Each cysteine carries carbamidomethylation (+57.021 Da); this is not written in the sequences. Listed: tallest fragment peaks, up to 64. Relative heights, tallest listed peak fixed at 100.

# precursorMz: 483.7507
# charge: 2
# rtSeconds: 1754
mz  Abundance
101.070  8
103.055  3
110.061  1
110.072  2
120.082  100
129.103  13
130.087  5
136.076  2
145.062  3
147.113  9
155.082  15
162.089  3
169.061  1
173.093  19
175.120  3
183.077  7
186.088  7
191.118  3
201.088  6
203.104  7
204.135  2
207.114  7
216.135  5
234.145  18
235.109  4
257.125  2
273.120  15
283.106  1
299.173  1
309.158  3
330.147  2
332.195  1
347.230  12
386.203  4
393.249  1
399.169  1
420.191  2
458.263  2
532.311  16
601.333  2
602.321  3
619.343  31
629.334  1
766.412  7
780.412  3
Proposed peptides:
* EAFSGQLSK, confident
Mods: none
Elemental formula: C42H67N11O15
Precursor mass error: +5.2 ppm
Explained intensity: 82%
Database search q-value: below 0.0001
Precursor neutral mass: 965.487 Da
Order not shown by the fragments: E1-A2, G5-Q6
Assigned peaks: 120.082 = F immonium; 129.103 = y1-H2O; 130.087 = y1-NH3; 145.062 = SG internal; 147.113 = y1; 173.093 = a2; 183.077 = b2-H2O; 186.088 = GQ internal; 201.088 = b2; 207.114 = FS-CO internal; 216.135 = y2-H2O; 234.145 = y2; 235.109 = FS internal; 273.120 = SGQ internal; 299.173 = GQL internal; 330.147 = b3-H2O; 347.230 = y3; 386.203 = SGQL internal; 420.191 = FSGQ internal; 458.263 = y4-NH3; 532.311 = y5; 601.333 = y6-H2O; 602.321 = y6-NH3; 619.343 = y6; 766.412 = y7

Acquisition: Sample details: material: cell pellet. Digestion was done with trypsin. Data were collected on Q Exactive.